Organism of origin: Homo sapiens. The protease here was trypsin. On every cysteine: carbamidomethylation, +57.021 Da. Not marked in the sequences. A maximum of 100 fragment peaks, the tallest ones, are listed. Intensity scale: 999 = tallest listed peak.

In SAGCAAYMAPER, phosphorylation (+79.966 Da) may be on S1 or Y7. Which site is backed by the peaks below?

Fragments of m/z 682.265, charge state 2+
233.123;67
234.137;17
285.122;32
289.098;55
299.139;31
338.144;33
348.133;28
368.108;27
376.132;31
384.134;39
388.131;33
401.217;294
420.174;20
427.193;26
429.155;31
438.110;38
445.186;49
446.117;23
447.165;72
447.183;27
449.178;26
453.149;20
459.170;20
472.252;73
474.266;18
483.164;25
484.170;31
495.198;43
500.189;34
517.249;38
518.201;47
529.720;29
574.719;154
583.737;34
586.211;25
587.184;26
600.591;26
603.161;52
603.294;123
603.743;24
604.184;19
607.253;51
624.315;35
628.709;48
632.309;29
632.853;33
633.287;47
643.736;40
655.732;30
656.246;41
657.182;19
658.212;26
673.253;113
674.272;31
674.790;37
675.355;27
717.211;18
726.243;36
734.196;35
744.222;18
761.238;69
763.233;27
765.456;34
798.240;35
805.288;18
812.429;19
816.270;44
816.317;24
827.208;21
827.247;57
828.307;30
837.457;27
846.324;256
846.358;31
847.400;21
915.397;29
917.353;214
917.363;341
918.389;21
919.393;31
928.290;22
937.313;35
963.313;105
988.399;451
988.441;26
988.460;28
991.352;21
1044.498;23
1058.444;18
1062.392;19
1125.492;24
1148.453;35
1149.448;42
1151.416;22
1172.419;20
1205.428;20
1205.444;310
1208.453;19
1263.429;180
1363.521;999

The modification sits at Y7, so the peptide is SAGCAAY(+79.97)MAPER. Supporting ion data: y7 at 917.363, y8 at 988.399 and y10 at 1205.444. Fit: Y7, not S1.

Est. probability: 99%
Identified fragments: 401.217 y3, 472.252 y4, 603.294 y5, 846.324 y6, 917.363 y7, 988.399 y8, 574.719 y9^2, 1205.444 y10, 376.132 b4, 447.165 b5, 518.201 b6, 761.238 b7, 963.313 b9, 828.307 y6-H2O, 429.155 b5-H2O, 500.189 b6-H2O, 348.133 a4, 673.253 p-H2O^2, 1363.521 p, 289.098 AGC internal, 446.117 AY(+79.97)M internal